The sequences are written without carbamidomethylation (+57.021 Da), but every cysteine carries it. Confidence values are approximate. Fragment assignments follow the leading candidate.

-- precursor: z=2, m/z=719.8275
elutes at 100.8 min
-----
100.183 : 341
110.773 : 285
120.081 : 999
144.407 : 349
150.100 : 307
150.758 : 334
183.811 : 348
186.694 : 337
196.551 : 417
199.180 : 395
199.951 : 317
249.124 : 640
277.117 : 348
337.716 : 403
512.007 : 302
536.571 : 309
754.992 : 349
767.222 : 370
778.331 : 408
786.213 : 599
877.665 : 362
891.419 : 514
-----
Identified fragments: 120.081 F immonium, 249.124 a2, 891.419 y7, 778.331 y6, 277.117 b2
Sequence: FEGDVLDEDFPR
How sure: probable, 90%
Modifications: none
Intensity explained: 32%
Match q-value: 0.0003
Source protein: Vitronectin (VTN, A0A671WA49)
Position in protein: 195-206
Precursor neutral mass: 1437.640 Da

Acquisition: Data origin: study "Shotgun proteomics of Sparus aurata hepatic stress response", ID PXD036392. The sample was sourced from Sparus aurata. The sample: material: liver; trial: net handling; time: 45 days. Proteins were subjected to digestion with trypsin. The instrument in this experiment was Q Exactive.